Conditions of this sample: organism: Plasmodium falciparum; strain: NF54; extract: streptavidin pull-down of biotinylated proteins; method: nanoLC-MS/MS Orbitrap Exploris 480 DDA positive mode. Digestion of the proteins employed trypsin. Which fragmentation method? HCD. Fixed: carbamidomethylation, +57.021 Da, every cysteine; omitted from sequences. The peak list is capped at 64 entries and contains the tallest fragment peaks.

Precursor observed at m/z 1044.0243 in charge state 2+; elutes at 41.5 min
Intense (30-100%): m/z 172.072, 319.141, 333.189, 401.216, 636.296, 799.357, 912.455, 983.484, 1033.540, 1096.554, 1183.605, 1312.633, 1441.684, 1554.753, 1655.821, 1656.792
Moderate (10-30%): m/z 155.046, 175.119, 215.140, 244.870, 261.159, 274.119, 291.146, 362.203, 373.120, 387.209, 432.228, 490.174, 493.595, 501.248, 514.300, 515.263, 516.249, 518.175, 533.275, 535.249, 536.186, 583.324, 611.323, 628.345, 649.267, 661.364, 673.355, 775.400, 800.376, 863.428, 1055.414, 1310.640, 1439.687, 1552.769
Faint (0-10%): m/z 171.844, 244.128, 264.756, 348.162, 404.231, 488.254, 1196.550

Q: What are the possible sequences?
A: GNFITLEESIALYTSDGTR, 0.99

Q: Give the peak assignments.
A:
175.119 → y1
333.189 → y3
535.249 → y5
636.296 → y6
799.357 → y7
912.455 → y8
983.484 → y9
1096.554 → y10
1183.605 → y11
1312.633 → y12
1441.684 → y13
1554.753 → y14
1655.821 → y15
172.072 → b2
319.141 → b3
432.228 → b4
533.275 → b5
775.400 → b7
1552.769 → b14
155.046 → b2-17
515.263 → b5-18
516.249 → b5-17
628.345 → b6-18
291.146 → a3
404.231 → a4
215.140 → internal-IT
261.159 → internal-FI

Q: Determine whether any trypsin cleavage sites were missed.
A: Zero.

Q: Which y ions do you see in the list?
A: y1, y3, y5, y6, y7, y8, y9, y10, y11, y12, y13, y14 and y15.

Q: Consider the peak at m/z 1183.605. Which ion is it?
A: m/z 1183.605 = y11; the last 11 residues (SIALYTSDGTR), charge 1+.